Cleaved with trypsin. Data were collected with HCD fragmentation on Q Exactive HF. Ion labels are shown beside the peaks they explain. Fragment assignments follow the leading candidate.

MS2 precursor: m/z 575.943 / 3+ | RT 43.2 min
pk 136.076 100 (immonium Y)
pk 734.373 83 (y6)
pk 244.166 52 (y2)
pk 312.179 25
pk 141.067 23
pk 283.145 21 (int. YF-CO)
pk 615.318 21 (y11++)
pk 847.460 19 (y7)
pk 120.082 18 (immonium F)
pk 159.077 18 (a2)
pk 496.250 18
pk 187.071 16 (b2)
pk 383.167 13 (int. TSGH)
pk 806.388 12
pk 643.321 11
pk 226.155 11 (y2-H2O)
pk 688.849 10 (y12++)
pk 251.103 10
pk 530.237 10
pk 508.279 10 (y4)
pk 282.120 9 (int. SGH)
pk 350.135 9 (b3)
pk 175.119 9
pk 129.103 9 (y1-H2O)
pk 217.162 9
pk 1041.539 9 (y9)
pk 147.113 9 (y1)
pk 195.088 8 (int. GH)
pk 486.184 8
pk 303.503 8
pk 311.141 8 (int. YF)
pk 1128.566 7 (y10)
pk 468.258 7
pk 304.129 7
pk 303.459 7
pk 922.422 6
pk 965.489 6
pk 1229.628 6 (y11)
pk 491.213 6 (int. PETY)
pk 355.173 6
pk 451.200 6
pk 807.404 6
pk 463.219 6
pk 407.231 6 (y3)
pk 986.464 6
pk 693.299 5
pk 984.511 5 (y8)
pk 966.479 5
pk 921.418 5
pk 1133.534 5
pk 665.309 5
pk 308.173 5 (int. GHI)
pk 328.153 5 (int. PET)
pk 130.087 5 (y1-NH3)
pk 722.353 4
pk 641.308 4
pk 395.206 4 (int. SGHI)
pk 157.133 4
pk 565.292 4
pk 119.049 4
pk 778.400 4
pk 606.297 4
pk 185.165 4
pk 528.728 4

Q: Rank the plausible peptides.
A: ADYFTSGHIPETYPK
Certainty: 99%

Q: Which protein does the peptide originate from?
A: LD38689p (TTLL12, Q7JVG6), residues 248 to 262.